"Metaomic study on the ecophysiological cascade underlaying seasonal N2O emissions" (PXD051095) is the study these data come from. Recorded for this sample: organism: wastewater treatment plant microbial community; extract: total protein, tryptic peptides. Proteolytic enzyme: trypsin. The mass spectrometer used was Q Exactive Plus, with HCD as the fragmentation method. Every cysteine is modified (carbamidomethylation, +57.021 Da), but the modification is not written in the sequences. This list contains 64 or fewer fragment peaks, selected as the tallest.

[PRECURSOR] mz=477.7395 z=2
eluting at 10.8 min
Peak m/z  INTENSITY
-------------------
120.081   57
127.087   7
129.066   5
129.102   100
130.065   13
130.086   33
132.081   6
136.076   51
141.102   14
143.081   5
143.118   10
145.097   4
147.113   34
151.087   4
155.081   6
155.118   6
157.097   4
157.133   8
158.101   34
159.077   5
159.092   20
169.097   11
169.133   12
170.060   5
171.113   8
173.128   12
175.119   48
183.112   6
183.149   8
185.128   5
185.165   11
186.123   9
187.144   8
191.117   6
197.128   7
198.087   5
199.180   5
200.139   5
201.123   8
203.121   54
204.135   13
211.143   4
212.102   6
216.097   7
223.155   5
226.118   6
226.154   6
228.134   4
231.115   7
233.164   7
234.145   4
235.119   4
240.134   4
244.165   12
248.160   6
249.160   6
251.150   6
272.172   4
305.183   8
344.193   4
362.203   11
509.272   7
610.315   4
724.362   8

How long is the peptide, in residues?
9 residues.

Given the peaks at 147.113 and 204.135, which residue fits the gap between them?
The observed gap, 57.022, agrees with the residue mass of glycine (G), 57.021.

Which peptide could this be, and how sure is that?
MVNTFGTGK
Assignment confidence: 99%

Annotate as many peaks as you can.
mz,ion
147.113,y(1)
204.135,y(2)
305.183,y(3)
362.203,y(4)
509.272,y(5)
610.315,y(6)
724.362,y(7)
231.115,b(2)
129.102,y(1)-H2O
130.086,y(1)-NH3
186.123,y(2)-H2O
344.193,y(4)-H2O
203.121,a(2)
198.087,internal GTG-H2O
216.097,internal GTG
120.081,F immonium

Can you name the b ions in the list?
b2.